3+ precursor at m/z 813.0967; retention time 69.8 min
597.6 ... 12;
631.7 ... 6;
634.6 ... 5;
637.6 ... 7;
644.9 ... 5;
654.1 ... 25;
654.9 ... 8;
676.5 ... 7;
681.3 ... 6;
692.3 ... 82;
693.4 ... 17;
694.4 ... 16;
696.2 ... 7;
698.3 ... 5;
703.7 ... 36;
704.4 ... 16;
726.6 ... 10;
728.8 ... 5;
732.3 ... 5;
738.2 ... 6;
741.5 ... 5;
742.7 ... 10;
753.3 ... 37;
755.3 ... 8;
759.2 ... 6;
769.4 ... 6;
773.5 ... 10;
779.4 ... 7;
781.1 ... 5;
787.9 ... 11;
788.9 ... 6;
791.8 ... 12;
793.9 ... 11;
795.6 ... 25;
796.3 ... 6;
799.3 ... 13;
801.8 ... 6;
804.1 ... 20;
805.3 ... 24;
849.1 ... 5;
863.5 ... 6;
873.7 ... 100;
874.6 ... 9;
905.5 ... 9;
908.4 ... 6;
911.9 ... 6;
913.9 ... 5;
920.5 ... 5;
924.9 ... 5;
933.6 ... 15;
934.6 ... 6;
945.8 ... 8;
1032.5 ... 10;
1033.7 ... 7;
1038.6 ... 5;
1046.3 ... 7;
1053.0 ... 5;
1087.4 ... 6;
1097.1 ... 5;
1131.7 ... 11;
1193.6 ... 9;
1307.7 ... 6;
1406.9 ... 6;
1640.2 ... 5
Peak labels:
692.3	y(6)
805.3	y(7)
1032.5	y(9)
1131.7	y(10)
1193.6	b(11)
597.6	b(11)(2+)
654.1	b(12)(2+)
703.7	b(13)(2+)
753.3	b(14)(2+)
873.7	b(16)(2+)
863.5	y(16)-18(2+)
1097.1	y(20)-18(2+)
676.5	b(6)-18
644.9	b(12)-18(2+)
933.6	b(9)-17 or y(8)
693.4	y(6) 13C
1033.7	y(9) 13C
Top candidate: EPLIQIQGADQIVVQLPGM(+15.99)TDR [90%]
Theoretical neutral mass: 2436.2683 Da
Error: +0.0 ppm
Share of listed intensity explained: 52%
Measured neutral mass: 2436.268 Da
Stretches of unproven order: E1-Q11, P17-R22

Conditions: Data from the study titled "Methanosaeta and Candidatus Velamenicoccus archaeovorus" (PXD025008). Sample conditions: run type: fraction series; organism: Methanosaeta and Candidatus Velamenicoccus archaeovorus (enrichment culture); material: cells; medium: methanogenic medium with limonene as carbon source; fraction: gel slice 01. Proteolytic enzyme: trypsin. Tandem mass spectra were obtained on LTQ Orbitrap Velos by means of CID fragmentation. Fragment masses are of low resolution, good to about 0.5 m/z.